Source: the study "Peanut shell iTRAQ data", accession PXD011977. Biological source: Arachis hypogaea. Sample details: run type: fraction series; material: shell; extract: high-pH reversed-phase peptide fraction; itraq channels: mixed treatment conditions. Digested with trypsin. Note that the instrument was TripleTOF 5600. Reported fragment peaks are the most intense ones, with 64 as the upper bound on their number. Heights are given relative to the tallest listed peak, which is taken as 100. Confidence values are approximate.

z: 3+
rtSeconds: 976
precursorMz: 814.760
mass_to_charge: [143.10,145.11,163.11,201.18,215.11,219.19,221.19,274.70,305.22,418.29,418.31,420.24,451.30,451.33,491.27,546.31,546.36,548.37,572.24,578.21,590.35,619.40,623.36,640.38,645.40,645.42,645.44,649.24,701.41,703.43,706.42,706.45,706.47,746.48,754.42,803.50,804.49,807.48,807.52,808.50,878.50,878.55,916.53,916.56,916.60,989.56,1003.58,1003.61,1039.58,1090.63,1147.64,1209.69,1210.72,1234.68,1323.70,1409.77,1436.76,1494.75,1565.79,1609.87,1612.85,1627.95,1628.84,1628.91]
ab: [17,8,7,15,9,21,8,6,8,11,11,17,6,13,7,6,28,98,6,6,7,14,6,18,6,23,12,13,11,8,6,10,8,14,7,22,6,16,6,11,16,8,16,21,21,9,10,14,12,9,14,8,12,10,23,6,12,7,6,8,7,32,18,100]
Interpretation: [iTRAQ8plex]-LQVTGISSGSSDGAATSAPK[iTRAQ8plex] (99%)
Mods: an iTRAQ 8-plex tag on the N-terminus and an iTRAQ 8-plex tag on K20 | Chemical formula: C89[13C]14H176N28[15N]2O37 | Theoretical neutral mass: 2441.3223 Da | Bonds covered: 16 of 19 | Organism: Arachis hypogaea | Neutral mass: 2441.258 Da | Order not shown by the fragments: S11-D12, G13-A15
Fragment ions: b_1 (418.29) | y_1 (451.33) | b_2 (546.36) | y_2 (548.37) | y_3 (619.40) | b_3 (645.42) | y_4 (706.45) | b_4 (746.48) | b_5 (803.50) | y_5 (807.48) | b_6 (916.56) | y_8-NH3 (989.56) | b_7 (1003.61) | b_8 (1090.63) | b_9 (1147.64) | b_10 (1234.68) | b_12 (1436.76)